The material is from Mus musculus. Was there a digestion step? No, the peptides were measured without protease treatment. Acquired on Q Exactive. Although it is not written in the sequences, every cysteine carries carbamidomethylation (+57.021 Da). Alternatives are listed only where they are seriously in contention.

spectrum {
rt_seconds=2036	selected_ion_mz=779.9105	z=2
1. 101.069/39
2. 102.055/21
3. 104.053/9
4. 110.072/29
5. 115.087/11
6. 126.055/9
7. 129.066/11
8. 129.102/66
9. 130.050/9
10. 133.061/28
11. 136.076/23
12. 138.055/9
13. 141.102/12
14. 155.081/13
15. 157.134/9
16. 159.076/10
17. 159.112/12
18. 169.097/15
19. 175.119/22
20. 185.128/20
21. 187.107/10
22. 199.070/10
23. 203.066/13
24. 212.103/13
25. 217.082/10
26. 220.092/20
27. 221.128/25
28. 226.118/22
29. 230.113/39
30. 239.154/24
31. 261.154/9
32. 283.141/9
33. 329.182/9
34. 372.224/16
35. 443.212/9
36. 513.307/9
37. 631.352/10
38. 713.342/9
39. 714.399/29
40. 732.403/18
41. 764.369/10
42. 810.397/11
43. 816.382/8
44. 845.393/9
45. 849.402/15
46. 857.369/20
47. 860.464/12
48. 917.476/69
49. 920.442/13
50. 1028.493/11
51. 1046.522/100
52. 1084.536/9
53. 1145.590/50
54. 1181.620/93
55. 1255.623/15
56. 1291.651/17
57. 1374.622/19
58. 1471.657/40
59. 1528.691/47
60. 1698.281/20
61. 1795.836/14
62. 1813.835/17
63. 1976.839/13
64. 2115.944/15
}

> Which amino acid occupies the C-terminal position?
The residue is arginine (R).

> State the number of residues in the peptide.
A total of 14 residues.

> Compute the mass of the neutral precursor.
The value is 1557.806 Da, the product of (m/z − 1.00728) and 2.

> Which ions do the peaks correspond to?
{"175.119": "y(1) +R", "631.352": "y(5)", "732.403": "y(6) +T", "860.464": "y(7) +Q", "917.476": "y(8) +G", "1046.522": "y(9) +E", "1145.590": "y(10) +V", "185.128": "b(2) +LA", "513.307": "b(5) +TQV", "810.397": "b(8)-17", "157.134": "a(2)", "329.182": "internal-TQV", "102.055": "E immonium"}

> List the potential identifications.
LATQVEGQTTNLQR
Probability correct: 0.99
Next best: none

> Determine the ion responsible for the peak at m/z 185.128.
The peak at m/z 185.128 comes from b(2), that is, the first 2 residues (LA), charge 1+.